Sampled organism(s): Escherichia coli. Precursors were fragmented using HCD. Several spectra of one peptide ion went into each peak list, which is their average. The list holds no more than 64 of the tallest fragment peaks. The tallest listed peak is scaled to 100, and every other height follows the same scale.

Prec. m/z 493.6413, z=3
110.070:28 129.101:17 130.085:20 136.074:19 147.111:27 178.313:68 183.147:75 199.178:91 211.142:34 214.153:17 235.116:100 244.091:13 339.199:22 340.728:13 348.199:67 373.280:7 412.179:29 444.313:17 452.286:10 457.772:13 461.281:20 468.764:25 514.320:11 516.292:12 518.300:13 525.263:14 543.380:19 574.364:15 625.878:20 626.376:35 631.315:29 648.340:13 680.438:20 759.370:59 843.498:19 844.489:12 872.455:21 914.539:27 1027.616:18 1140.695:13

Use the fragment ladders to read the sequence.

For the precursor at m/z 493.6413 in charge state 3+, the neutral mass is 1477.902 Da.

The y-ion series, read from the C-terminus, with a start of 19.018 (water plus a proton):
y1 147.111: +128.093 = K
y3 373.280: +226.169 = a gap consistent with L/I + L/I
y4 444.313: +71.033 = A
y5 543.380: +99.067 = V
y6 680.438: +137.058 = H
y7 843.498: +163.060 = Y
y8 914.539: +71.041 = A
y9 1027.616: +113.077 = L/I
y10 1140.695: +113.079 = L/I
From the end of the y ladder to the whole peptide (MH+): 338.21 = an open gap

The b series is read from the N-terminus and starts from a proton (1.007):
b2 211.142: +210.135 = a gap consistent with L/I + P
b3 339.199: +128.057 = Q
b4 452.286: +113.087 = L/I

What the steps support is {210.135}QLLAYHVA{226.169}K; they leave the rest open. L = Leu or Ile.

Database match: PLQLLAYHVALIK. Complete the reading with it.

PL accounts for the 210.135 gap (calc. 210.137).
LI accounts for the 226.169 gap (calc. 226.168).
Total: 1477.902 Da calculated, 1477.902 Da from the precursor.

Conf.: 99%
Interpreted peaks: 147.111 y1 +K; 373.280 y3 +LI; 444.313 y4 +A; 543.380 y5 +V; 680.438 y6 +H; 340.728 y6(2+); 843.498 y7 +Y; 914.539 y8 +A; 457.772 y8(2+); 1027.616 y9 +L; 514.320 y9(2+); 1140.695 y10 +L; 461.281 y12(3+) +LQ; 211.142 b2 +PL; 339.199 b3 +Q; 452.286 b4 +L; 468.764 b8(2+); 518.300 b9(2+) +V; 129.101 y1-H2O; 130.085 y1-NH3; 626.376 y11-NH3(2+); 183.147 a2; 110.070 Imm-H; 136.074 Imm-Y; 844.489 y7+i